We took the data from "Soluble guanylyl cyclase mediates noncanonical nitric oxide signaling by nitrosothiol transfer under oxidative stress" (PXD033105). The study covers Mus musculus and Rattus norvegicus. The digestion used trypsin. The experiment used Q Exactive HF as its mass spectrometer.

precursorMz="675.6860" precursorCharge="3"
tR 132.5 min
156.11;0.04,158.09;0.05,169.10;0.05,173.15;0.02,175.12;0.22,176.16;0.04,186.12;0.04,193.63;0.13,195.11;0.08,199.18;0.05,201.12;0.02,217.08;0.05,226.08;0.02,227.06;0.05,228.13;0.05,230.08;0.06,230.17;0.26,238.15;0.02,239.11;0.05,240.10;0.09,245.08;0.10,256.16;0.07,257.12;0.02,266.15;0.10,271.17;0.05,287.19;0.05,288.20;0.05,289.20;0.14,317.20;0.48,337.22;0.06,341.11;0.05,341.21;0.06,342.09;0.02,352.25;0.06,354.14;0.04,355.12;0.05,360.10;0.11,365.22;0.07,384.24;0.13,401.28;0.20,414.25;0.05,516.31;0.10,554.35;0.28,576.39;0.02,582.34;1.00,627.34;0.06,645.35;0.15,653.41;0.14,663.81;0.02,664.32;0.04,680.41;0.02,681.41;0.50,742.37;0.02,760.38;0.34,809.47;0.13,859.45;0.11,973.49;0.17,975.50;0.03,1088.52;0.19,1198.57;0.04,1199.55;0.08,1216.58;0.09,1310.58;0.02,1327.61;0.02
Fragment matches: 175.12 [y1], 288.20 [y2], 401.28 [y3], 516.31 [y4], 645.35 [y5], 760.38 [y6], 859.45 [y7], 973.49 [y8], 1088.52 [y9], 1216.58 [y10], 317.20 [b1], 414.25 [b2], 582.34 [b4], 681.41 [b5], 809.47 [b6], 158.09 [y1-NH3], 271.17 [y2-NH3], 627.34 [y5-H2O], 742.37 [y6-H2O], 1198.57 [y10-H2O], 1199.55 [y10-NH3], 1327.61 [y11-NH3], 663.81 [y11-H2O++], 289.20 [a1], 554.35 [a4], 653.41 [a5], 169.10 [internal PA], 195.11 [internal PP], 217.08 [internal DE-CO], 227.06 [internal DE-H2O], 228.13 [internal VQ], 230.08 [internal DN], 245.08 [internal DE], 257.12 [internal QQ], 266.15 [internal PPA], 342.09 [internal DED-H2O], 360.10 [internal DED], 365.22 [internal PPAV], 230.17 [intact tag], 664.32 [y11-H2O++ isotope]
Top hit: (+229.16)-SPPAVQQDNVDEDLIR
Certainty: 0.99
Molecular formula: C83[13C]4H142N23[15N]O31
Explained intensity: 83%
Order not shown by the fragments: P3-A4